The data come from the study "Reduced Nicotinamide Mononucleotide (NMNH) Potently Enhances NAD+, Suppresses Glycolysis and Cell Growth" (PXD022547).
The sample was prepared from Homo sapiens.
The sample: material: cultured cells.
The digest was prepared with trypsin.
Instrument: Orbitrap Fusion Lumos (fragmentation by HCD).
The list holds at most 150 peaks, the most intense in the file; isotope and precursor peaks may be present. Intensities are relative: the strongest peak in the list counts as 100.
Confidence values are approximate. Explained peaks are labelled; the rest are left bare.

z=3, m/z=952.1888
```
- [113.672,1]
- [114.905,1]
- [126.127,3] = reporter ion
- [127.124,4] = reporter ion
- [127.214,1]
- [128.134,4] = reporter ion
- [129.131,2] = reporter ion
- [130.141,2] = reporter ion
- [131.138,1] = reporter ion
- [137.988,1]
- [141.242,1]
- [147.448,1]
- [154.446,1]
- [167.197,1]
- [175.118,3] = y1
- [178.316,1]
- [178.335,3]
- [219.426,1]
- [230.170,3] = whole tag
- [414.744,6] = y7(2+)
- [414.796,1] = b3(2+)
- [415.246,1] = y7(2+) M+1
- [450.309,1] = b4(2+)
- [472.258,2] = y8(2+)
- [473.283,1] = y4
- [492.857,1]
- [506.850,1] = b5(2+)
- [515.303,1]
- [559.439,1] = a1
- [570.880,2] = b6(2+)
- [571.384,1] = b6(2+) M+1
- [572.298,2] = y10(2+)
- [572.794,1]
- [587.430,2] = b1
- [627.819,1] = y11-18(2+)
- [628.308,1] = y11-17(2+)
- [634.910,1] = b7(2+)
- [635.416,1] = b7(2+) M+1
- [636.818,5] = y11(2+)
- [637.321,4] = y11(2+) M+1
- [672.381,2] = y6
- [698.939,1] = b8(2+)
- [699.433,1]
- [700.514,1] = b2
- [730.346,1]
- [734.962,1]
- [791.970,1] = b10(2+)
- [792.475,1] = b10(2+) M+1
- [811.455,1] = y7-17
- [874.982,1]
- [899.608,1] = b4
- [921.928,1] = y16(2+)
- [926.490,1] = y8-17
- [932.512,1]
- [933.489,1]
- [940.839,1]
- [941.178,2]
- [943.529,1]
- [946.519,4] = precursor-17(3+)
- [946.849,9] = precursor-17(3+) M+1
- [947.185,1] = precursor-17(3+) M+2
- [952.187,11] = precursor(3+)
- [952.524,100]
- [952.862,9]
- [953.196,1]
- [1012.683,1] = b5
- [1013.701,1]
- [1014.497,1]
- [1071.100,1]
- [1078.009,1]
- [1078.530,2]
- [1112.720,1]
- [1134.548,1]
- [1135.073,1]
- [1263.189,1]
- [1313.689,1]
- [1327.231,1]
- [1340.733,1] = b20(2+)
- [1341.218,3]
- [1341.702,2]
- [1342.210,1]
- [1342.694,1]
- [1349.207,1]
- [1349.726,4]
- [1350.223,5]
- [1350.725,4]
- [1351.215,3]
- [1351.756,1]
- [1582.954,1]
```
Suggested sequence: [+229.1629]-K[+229.1629]IQALQQQADEAEDRAQGLQR (0.99)
Mods: a TMT 6/10/11-plex tag on the N-terminus and a TMT 6/10/11-plex tag on K1 | Elemental formula: C114[13C]8H206N36[15N]2O40 | Calculated mass: 2853.5463 Da | Precursor mass error: -0.6 ppm | Explained intensity: 36% | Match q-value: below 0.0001 | From protein: Tropomyosin alpha-4 chain (TPM4, P67936) | Residues whose order the peaks leave open: A9-D10, A12-E13, A16-Q17, G18-Q20